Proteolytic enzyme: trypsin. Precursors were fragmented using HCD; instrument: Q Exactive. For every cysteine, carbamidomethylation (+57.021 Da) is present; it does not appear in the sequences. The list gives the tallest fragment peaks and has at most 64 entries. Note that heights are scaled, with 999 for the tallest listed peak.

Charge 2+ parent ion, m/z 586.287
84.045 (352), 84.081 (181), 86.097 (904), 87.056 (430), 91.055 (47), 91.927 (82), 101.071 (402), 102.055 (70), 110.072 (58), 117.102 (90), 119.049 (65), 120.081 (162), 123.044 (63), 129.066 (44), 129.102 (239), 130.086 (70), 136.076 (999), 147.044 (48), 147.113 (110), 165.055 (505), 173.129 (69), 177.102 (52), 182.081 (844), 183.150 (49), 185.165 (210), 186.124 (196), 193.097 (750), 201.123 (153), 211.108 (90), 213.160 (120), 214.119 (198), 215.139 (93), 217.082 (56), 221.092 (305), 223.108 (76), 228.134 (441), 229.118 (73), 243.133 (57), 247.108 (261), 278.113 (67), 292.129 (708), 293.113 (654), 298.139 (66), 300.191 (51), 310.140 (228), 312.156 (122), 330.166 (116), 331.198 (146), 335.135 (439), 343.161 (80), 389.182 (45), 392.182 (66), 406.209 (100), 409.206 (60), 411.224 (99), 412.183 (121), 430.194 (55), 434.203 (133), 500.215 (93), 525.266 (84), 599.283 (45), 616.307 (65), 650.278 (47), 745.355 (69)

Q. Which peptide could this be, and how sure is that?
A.
- GYNVESIVQY 99%

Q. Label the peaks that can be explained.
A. 84.045 immonium E-H2O; 86.097 immonium L/I; 87.056 immonium N; 101.071 immonium Q; 102.055 immonium E; 136.076 immonium Y; 173.129 SI-CO internal; 182.081 y1; 185.165 IV-CO internal; 186.124 NV-CO internal; 193.097 a2; 201.123 SI internal; 211.108 VE-H2O internal; 213.160 IV internal; 214.119 NV internal; 217.082 ES internal; 221.092 b2; 228.134 VQ internal; 229.118 VE internal; 278.113 YN internal; 292.129 y2-H2O; 293.113 y2-NH3; 300.191 SIV internal; 310.140 y2; 312.156 ESI-H2O internal; 330.166 ESI internal; 335.135 b3; 343.161 NVE internal; 392.182 y3-NH3; 406.209 a4; 409.206 y3; 430.194 NVES internal; 434.203 b4; 650.278 b6; 745.355 b7-H2O

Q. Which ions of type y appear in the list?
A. y1, y2 and y3.